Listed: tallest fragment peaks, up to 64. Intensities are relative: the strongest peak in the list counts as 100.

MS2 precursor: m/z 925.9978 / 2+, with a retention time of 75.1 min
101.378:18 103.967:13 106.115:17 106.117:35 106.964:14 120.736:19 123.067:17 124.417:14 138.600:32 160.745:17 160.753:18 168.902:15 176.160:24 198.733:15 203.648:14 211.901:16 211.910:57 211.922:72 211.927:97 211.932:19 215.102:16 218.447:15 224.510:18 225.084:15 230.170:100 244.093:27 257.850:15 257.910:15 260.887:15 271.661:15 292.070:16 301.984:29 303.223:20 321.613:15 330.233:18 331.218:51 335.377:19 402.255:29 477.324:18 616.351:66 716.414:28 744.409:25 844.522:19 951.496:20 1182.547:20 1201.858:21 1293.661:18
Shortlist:
1. (tmt)-TAVDQWVTEDTK(tmt), probable, 90%
Modified residues: a TMT 6/10/11-plex tag on the N-terminus and a TMT 6/10/11-plex tag on K12
Formula: C76[13C]8H133N17[15N]2O27
Theoretical neutral mass: 1849.9827 Da
Mass error: -0.9 ppm
Backbone bonds with an ion: 5 of 11
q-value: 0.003
Peak assignments:
mz,ion
230.170,whole tag
616.351,b4
331.218,b1
402.255,b2
716.414,a5
744.409,b5
303.223,a1
477.324,y2

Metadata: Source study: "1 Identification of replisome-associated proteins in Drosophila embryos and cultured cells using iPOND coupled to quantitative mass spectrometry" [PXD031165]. Organism: Drosophila melanogaster. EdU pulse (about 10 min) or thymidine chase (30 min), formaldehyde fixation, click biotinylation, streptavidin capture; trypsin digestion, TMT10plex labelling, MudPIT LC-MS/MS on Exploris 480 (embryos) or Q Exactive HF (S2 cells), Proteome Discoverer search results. Conditions of this sample: material: whole embryos; time: 3-5 h after egg laying (post-MZT); extract: iPOND streptavidin pull-down of EdU-labelled nascent chromatin; multiplexed conditions: EdU pulse and thymidine chase replicates. Digestion protease: trypsin. Ions fragmented via HCD.